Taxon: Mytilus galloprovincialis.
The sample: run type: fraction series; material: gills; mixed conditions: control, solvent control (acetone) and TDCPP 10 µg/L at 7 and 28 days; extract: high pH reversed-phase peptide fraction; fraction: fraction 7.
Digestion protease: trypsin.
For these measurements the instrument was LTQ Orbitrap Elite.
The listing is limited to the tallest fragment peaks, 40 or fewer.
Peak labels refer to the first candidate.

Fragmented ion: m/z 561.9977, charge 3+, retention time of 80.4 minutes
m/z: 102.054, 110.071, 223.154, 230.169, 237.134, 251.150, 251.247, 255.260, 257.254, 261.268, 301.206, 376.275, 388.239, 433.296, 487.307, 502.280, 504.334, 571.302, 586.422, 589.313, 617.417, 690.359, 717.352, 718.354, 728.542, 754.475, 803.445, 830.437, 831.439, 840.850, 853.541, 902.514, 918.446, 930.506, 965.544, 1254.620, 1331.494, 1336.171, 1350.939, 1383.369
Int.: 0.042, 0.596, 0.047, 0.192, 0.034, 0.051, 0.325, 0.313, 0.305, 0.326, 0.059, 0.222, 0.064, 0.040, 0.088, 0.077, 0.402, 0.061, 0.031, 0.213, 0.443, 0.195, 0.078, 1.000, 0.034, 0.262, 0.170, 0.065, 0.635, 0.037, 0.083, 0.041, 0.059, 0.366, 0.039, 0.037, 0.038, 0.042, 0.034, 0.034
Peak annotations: y1 = 376.275, y2 = 504.334, y3 = 617.417, y4 = 754.475, y5 = 853.541, b1 = 301.206, b2 = 388.239, b3 = 502.280, b4 = 589.313, b5 = 718.354, b6 = 831.439, b7 = 930.506, y2-NH3 = 487.307, b4-H2O = 571.302, a5 = 690.359, a6 = 803.445, a7 = 902.514, internal-HL-CO = 223.154, internal-VH = 237.134, internal-HL = 251.150, E immonium = 102.054, H immonium = 110.071, tag ion = 230.169
Peptide call: [TMT6plex]-ASNSEIVHLQK[TMT6plex]
Match probability: 99%
Also possible: none
Chemical formula: C68[13C]8H128N18[15N]2O22
Theoretical neutral mass: 1682.9721 Da
Error: -0.5 ppm
Specificity: one end was not made by the enzyme